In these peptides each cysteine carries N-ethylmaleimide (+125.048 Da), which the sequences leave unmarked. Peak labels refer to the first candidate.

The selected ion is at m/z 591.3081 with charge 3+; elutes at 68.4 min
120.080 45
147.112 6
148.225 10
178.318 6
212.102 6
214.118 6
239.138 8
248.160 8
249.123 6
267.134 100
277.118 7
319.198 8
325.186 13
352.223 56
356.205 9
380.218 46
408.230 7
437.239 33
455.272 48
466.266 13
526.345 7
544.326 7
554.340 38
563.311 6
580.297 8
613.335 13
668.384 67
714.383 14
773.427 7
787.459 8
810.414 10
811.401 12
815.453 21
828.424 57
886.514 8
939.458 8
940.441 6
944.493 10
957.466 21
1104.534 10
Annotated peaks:
mz,ion
147.112,y1
248.160,y2
319.198,y3
466.266,y4
613.335,y5
714.383,y6
828.424,y7
957.466,y8
1104.534,y9
356.205,b3
455.272,b4
554.340,b5
668.384,b6
815.453,b7
408.230,b7 2+
944.493,b8
580.297,b10 2+
810.414,y7-H2O
811.401,y7-NH3
939.458,y8-H2O
940.441,y8-NH3
526.345,a5
787.459,a7
214.118,int(VN)
249.123,int(TF)
277.118,int(FE)
120.080,immonium F
Top candidate: RQAVVNFENTFFATK
How sure: 0.99
PTMs: none
Precursor error: -1.6 ppm
Explained intensity: 61%
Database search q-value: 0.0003
Precursor neutral mass: 1770.902 Da
Order taken from the database: R1-A3

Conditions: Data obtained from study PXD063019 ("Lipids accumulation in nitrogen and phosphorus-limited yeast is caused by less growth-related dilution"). Species listed for the study: Yarrowia lipolytica and Rhodotorula toruloides. Recorded for this sample: strain: IFO0880; material: cells; method: label-free data-dependent acquisition, Orbitrap Fusion Lumos. Protease for the digest: trypsin. The peptide ions were fragmented by HCD.